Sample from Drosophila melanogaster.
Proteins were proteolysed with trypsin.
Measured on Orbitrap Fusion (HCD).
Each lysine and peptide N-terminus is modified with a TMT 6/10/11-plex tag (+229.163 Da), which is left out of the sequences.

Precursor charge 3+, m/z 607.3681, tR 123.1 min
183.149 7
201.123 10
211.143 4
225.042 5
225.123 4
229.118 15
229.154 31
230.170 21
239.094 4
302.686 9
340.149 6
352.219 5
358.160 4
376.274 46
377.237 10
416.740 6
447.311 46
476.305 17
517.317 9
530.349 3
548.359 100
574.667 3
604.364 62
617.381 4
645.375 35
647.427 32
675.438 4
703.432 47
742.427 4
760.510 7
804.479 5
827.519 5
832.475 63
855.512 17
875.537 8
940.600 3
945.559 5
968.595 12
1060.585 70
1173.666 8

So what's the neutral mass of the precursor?
Take the m/z, subtract 1.00728, multiply what remains by 3, and you get 1819.082 Da.

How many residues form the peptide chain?
Length: 12 residues.

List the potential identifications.
FVQVEIDLVTAK
Confidence: 99%

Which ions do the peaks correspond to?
[(376.27, "y1"), (447.31, "y2"), (548.36, "y3"), (647.43, "y4"), (760.51, "y5"), (875.54, "y6"), (377.24, "b1"), (476.31, "b2"), (604.36, "b3"), (703.43, "b4"), (832.48, "b5"), (945.56, "b6"), (1060.59, "b7"), (1173.67, "b8"), (530.35, "y3-H2O"), (675.44, "a4"), (804.48, "a5"), (201.12, "int. VT"), (229.12, "int. VE"), (340.15, "int. EID-H2O"), (358.16, "int. EID"), (230.17, "whole tag")]

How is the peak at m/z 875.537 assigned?
m/z 875.537 = y6; the last 6 residues (DLVTAK), charge 1+.

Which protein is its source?
Tropomyosin-2 (Tm2, P09491), residues 50 to 61.

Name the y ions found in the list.
y1, y2, y3, y4, y5 and y6.

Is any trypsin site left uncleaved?
None were missed.